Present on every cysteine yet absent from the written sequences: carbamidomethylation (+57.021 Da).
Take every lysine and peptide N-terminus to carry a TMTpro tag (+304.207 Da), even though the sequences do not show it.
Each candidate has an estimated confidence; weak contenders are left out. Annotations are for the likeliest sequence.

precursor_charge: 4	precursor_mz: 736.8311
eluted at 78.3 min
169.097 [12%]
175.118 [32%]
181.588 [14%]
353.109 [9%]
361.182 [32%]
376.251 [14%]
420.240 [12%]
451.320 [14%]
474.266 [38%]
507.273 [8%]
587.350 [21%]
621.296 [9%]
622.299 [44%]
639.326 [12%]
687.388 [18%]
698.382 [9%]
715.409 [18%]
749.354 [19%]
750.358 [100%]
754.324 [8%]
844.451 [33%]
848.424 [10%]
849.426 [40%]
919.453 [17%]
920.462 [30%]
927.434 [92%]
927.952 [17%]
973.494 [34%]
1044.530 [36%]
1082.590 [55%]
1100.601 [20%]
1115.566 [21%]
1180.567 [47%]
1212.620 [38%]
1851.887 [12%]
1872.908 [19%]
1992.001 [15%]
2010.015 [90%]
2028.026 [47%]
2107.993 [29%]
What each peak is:
| m/z | ion |
|---|---|
| 750.358 | b4 |
| 622.299 | b3 |
| 849.426 | b5 |
| 474.266 | y4 |
| 1212.620 | y11 |
| 1044.530 | y9 |
| 973.494 | y8 |
| 844.451 | y7 |
| 361.182 | y3 |
| 175.118 | y1 |
| 920.462 | b6 |
| 587.350 | y5 |
| 1115.566 | y10 |
| 715.409 | y6 |
| 420.240 | b1 |
| 169.097 | int PA |
| 698.382 | y6-NH3 |
| 507.273 | b2 |
Likeliest peptide: DSDQVAQSDGEES(+79.97)PAAEEQLLGER [75%]; DSDQVAQS(+79.97)DGEESPAAEEQLLGER [25%]
The doubt is over which residue is modified.
Protein: Protein transport protein Sec31A (Sec31a, Q3UPL0) | Position in protein: 519-542 | Species: Mus musculus

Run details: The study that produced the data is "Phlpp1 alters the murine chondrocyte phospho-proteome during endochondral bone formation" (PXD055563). The analysed material came from Mus musculus. Recorded for this sample: material: chondrocytes; extract: phosphopeptide enriched (Fe-NTA); fraction: 07. Proteolytic enzyme: trypsin. Instrument | Orbitrap Fusion Lumos.